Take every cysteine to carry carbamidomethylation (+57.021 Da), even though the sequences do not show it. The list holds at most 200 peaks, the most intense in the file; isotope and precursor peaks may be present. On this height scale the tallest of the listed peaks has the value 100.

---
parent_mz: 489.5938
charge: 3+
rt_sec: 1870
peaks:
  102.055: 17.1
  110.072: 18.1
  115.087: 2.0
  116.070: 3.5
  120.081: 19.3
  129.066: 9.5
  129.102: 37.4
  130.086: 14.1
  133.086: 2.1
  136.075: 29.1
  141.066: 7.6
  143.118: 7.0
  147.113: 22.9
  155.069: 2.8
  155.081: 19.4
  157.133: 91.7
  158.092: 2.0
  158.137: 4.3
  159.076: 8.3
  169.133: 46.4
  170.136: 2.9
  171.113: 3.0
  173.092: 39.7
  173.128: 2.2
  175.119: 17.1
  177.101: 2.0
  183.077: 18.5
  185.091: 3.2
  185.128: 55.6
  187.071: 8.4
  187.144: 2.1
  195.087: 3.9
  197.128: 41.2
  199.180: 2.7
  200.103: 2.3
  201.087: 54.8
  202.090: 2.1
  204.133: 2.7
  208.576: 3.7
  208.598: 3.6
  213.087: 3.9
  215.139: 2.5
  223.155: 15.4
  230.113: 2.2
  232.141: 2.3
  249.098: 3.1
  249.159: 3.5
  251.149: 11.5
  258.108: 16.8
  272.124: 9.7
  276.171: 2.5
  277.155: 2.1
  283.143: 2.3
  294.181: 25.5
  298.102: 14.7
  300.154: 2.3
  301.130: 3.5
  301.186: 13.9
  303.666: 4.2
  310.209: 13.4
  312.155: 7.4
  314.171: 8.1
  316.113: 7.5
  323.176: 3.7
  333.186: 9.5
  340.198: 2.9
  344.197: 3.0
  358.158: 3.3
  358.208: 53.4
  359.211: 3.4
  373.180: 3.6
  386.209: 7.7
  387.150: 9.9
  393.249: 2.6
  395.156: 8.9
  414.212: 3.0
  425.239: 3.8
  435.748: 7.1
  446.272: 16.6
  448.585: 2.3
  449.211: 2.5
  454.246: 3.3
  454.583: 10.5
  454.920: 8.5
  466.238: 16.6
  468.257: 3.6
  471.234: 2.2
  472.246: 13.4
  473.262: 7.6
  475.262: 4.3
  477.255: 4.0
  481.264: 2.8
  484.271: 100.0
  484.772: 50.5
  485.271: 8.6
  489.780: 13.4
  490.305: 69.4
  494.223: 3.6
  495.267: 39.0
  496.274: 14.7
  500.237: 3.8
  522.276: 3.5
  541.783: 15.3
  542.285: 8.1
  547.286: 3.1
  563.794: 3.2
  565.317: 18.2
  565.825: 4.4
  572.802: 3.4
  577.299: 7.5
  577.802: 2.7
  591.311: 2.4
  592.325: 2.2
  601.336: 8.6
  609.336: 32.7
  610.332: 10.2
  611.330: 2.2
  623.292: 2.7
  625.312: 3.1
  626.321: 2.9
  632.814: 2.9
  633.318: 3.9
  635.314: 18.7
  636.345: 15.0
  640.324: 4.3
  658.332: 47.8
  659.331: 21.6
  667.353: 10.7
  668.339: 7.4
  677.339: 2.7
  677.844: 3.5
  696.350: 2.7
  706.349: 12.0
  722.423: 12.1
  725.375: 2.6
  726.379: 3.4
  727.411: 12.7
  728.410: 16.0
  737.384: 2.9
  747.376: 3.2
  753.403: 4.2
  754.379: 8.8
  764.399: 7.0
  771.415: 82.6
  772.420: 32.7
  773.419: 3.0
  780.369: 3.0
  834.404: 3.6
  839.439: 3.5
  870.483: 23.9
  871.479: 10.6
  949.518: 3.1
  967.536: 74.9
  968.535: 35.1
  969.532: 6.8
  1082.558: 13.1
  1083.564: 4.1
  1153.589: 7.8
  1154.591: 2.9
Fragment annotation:
147.11  y1
204.13  y2
301.19  y3
358.21  y4
495.27  y5
658.33  y6
771.42  y7
386.21  y7 2+
870.48  y8
435.75  y8 2+
967.54  y9
484.27  y9 2+
1082.56  y10
541.78  y10 2+
1153.59  y11
577.30  y11 2+
677.34  y13 2+
185.13  b2
314.17  b3
500.24  b5
696.35  b7
129.10  y1-H2O
130.09  y1-NH3
340.20  y4-H2O
754.38  y7-NH3
632.81  y12-H2O 2+
633.32  y12-NH3 2+
668.34  y13-H2O 2+
157.13  a2
155.08  int GP
159.08  int AD-CO
169.13  int PV-CO
173.09  int AE-CO
183.08  int AE-H2O
185.09  int DP-CO
187.07  int AD
195.09  int HG
197.13  int PV
201.09  int AE
213.09  int DP
249.16  int LY-CO
272.12  int AEA
277.16  int LY
298.10  int EAD-H2O
301.13  int YH
312.16  int DPV
316.11  int EAD
387.15  int AEAD
414.21  int LYH
425.24  int DPVL
471.23  int LYHG
610.33  int PVLYH
667.35  int PVLYHG
102.06  immonium E
110.07  immonium H
136.08  immonium Y
158.14  a2 isotope
170.14  int PV-CO isotope
202.09  int AE isotope
359.21  y4 isotope
484.77  y9 2+ isotope
485.27  y9 2+ 2nd isotope
496.27  y5 isotope
542.29  y10 2+ isotope
577.80  y11 2+ isotope
611.33  int PVLYH isotope
659.33  y6 isotope
677.84  y13 2+ isotope
772.42  y7 isotope
773.42  y7 2nd isotope
871.48  y8 isotope
968.54  y9 isotope
969.53  y9 2nd isotope
1083.56  y10 isotope
1154.59  y11 isotope
ID: LAEADPVLYHGPGK
Est. probability: 99%
Molecular formula: C67H103N17O20
Explained intensity: 69%
Backbone bonds with an ion: 13 of 13
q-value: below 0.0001
Residues whose order the peaks leave open: none
Looks chimeric with: RTDVYAQAVYQR (3+, m/z 490.59): y1 175.12, b3 373.18, y3 466.24, b5 635.31, y5 636.35, b6 706.35

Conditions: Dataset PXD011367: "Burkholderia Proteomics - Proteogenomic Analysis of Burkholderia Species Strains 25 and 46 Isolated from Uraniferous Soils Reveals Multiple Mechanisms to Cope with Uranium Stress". The sample is from Burkholderia sp. H5.7(2011). Sample details: strain: SRS-46; genome: SAMN08567954; material: cells; treatment: uranyl nitrate; dose: 1000 µM uranium; time: 1 day; medium: 4 M medium with 0.04% yeast extract. The peptides result from digestion with trypsin. Instrument of acquisition: Q Exactive.